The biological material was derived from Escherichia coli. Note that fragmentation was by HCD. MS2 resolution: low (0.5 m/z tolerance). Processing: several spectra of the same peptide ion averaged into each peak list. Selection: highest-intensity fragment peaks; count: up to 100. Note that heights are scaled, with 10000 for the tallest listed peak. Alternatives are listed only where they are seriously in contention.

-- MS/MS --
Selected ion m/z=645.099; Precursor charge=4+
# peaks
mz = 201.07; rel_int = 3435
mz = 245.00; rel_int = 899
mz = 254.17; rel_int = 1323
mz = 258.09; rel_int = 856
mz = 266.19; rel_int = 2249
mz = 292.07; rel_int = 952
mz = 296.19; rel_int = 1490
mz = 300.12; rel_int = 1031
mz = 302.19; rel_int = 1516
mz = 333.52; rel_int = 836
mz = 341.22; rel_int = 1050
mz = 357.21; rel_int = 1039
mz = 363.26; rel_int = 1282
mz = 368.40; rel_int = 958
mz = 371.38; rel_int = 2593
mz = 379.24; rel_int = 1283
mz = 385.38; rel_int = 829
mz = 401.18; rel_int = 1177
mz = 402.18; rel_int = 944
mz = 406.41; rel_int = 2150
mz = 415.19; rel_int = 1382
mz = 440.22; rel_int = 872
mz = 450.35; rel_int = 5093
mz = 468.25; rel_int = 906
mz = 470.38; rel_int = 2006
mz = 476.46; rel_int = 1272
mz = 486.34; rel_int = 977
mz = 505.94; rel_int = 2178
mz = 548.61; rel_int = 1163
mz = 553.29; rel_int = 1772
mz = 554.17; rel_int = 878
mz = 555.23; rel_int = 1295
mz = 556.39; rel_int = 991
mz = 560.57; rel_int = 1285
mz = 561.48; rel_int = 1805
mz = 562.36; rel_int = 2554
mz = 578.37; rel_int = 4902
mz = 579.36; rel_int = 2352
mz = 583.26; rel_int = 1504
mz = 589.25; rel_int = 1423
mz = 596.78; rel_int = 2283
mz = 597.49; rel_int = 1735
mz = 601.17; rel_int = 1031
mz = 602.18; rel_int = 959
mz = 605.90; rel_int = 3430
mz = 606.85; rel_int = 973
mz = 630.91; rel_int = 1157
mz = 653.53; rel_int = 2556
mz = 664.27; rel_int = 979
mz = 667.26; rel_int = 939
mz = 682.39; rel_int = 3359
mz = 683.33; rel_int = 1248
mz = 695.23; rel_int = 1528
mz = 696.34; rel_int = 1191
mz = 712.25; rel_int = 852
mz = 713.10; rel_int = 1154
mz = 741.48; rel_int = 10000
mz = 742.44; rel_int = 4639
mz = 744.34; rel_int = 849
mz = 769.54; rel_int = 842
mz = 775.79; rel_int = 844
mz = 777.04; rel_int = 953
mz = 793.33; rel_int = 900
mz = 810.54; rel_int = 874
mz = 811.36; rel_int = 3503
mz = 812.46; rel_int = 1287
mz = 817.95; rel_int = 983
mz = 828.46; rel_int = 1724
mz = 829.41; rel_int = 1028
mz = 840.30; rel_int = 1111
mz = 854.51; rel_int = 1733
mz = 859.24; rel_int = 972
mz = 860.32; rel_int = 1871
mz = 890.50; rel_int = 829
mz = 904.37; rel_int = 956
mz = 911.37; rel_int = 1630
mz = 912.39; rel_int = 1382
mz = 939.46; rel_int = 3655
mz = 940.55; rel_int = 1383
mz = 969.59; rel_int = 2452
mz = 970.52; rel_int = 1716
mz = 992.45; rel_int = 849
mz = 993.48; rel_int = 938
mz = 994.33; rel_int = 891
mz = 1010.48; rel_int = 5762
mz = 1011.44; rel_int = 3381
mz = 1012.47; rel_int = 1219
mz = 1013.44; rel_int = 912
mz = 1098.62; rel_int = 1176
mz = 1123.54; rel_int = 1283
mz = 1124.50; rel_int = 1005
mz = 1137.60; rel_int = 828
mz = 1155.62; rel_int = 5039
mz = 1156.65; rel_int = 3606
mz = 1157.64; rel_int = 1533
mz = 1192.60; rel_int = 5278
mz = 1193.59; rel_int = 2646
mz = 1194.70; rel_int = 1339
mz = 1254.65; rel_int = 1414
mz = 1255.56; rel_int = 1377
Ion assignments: y(3) at 379.24; b(4) at 440.22; y(4) at 450.35; b(5) at 553.29; b(5) 13C at 554.17; y(5) at 578.37; y(5) 13C at 579.36; b(11)(2+) at 605.90; b(6) at 682.39; b(6) 13C at 683.33; y(6) at 741.48; y(6) 13C at 742.44; b(7) at 811.36; b(7) 13C at 812.46; y(7) at 854.51; b(8) at 939.46; b(8) 13C at 940.55; y(8) at 969.59; y(8) 13C at 970.52; b(9)-H2O at 992.45; b(9)-NH3 at 993.48; b(9) at 1010.48; b(9) 13C at 1011.44; y(9) at 1098.62; b(10) at 1123.54; b(10) 13C at 1124.50; y(10)-H2O at 1137.60; y(10) at 1155.62; y(10) 13C at 1156.65; b(11)-H2O at 1192.60; b(11)-H2O 13C at 1193.59; y(11) at 1254.65; y(11) 13C at 1255.56
Interpretation: VPENLEEQAISLVGEDLYQAL[+6.0201]IK [confident, 99%]
PTMs: a heavy SILAC label on L21; Chemical formula: C109[13C]6H187N27O39; Calculated mass: 2576.3681 Da; Share of listed intensity explained: 51%; Taxon: Escherichia coli